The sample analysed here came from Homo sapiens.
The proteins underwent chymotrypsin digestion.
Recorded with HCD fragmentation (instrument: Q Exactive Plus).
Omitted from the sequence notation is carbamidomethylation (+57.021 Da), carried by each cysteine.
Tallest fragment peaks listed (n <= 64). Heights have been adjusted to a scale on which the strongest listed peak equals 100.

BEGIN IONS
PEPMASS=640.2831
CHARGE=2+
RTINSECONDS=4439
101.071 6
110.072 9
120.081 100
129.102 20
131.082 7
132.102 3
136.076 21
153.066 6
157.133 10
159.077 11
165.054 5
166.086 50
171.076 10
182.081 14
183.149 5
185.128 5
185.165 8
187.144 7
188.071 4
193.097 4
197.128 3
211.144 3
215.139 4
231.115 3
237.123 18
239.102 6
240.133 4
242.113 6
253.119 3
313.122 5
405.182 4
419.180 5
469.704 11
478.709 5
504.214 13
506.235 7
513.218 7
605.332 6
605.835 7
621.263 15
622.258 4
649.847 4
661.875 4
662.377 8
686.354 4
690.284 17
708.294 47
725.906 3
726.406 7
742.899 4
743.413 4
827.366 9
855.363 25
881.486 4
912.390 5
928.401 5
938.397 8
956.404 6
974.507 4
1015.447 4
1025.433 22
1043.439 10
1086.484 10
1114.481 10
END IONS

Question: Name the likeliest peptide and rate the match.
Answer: RYADDSFTSAF
Match confidence: 0.99

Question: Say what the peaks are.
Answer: y1 (166.086); y2 (237.123); b4 (506.235); b5 (621.263); b6 (708.294); b7 (855.363); b8 (956.404); b8 2+ (478.709); b9 (1043.439); b10 (1114.481); b6-H2O (690.284); b7-H2O 2+ (419.180); b8-H2O (938.397); b8-H2O 2+ (469.704); b9-H2O (1025.433); b9-H2O 2+ (513.218); a7 (827.366); a9 (1015.447); a10 (1086.484); int SA-CO (131.082); int SA (159.077); imm F (120.081); imm Y (136.076)